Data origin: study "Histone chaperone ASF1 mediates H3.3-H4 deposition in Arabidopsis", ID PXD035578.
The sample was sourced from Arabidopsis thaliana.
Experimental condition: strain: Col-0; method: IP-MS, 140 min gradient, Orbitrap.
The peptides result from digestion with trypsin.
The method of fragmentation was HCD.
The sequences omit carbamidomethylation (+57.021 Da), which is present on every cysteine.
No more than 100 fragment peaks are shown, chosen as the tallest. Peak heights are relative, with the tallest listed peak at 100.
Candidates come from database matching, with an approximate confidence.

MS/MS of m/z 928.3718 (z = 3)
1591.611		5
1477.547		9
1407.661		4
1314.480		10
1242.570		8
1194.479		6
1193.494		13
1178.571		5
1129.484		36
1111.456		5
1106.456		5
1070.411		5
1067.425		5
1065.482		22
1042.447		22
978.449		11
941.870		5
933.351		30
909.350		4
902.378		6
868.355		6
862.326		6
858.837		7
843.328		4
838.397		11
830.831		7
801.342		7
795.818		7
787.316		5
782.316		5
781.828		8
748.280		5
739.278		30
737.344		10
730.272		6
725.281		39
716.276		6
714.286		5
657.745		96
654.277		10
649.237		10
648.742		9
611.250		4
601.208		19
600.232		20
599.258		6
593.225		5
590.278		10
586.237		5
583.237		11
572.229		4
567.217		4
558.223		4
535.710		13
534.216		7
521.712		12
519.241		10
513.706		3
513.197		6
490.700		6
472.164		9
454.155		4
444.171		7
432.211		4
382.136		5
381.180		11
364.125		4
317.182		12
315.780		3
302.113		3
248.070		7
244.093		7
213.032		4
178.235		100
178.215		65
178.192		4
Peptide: SCSHEFNAHEDYISGM[Oxidation]TFASDSM[Oxidation]K, firm
Modified residues: oxidation on M16 and oxidation on M23; Elemental formula: C115H167N31O44S3; Calculated monoisotopic mass: 2782.0945 Da; Error: -0.3 ppm; Explained intensity: 56%; Bonds covered: 17 of 23; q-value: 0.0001
Matched peaks:
- b11^2+, 657.745
- y11-CH4SO, 1129.484
- b8, 933.351
- b12^2+, 739.278
- y10-CH4SO, 1042.447
- b10^2+, 600.232
- b5, 601.208
- b9^2+, 535.710
- y11, 1193.494
- y3-CH4SO, 317.182
- y8-CH4SO, 838.397
- y3, 381.180
- y5, 583.237
- y5-CH4SO, 519.241
- y6, 654.277
- b11, 1314.480
- y7-CH4SO, 737.344
- y6-CH4SO, 590.278
- b11-NH3^2+, 649.237
- b11-H2O^2+, 648.742
- b12, 1477.547
- b4, 472.164
- y12-CH4SO, 1242.570
- y7, 801.342
- b13^2+, 795.818
- b2, 248.070
- b14-NH3^2+, 830.831
- b15-H2O^2+, 858.837
- b7, 862.326
- b6-H2O, 730.272
- y8, 902.378
- b13-NH3^2+, 787.316
- y10, 1106.456
- b9, 1070.411
- int(HED), 382.136
- b6, 748.280
- b4-H2O, 454.155
- int(HED-H2O), 364.125
- y4-CH4SO, 432.211